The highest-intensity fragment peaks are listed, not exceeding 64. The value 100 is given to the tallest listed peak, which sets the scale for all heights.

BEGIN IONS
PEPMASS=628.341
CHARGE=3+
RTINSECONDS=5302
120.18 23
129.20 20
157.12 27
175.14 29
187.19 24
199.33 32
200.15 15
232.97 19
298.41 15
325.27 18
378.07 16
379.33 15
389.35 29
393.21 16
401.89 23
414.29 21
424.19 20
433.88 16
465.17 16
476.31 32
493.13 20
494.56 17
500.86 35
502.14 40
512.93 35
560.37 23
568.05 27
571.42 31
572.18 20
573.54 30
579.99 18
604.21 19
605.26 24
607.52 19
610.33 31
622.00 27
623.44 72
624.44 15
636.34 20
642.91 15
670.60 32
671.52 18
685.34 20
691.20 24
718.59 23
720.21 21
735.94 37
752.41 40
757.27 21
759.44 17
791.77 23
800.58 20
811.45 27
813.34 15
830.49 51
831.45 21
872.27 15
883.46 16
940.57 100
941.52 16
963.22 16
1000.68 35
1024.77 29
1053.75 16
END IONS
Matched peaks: 940.57 -> y8; 623.44 -> y5; 830.49 -> b7; 752.41 -> y6; 500.86 -> b9++; 1000.68 -> b9; 476.31 -> y4; 389.35 -> y3 or b3; 175.14 -> y1; 157.12 -> y1-H2O; 120.18 -> imm F; 831.45 -> b7 isotope; 883.46 -> y7; 941.52 -> y8 isotope; 624.44 -> y5 isotope
Possible peptides: {"KIFLDNVLGMEFSTIR": "confident, 99%"}
Elemental formula: C86H139N21O24S
Intensity explained: 33%
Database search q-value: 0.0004
Measured neutral mass: 1882.001 Da
Order not shown by the fragments: K1-V7, S13-I15

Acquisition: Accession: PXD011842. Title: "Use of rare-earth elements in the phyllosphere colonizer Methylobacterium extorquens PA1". The specimen is from Methylorubrum extorquens PA1. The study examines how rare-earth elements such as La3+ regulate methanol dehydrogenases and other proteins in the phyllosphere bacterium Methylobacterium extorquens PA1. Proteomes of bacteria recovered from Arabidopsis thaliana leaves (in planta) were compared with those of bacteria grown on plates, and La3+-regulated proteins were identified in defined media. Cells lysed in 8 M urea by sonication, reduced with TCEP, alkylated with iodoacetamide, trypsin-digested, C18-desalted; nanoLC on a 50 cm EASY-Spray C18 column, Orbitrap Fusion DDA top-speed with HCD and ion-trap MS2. Experimental condition: strain: PA1; material: bacterial cells. Digestion protease: trypsin. Note that the data were acquired on Orbitrap Fusion with HCD fragmentation. MS2 resolution: low (0.5 m/z tolerance).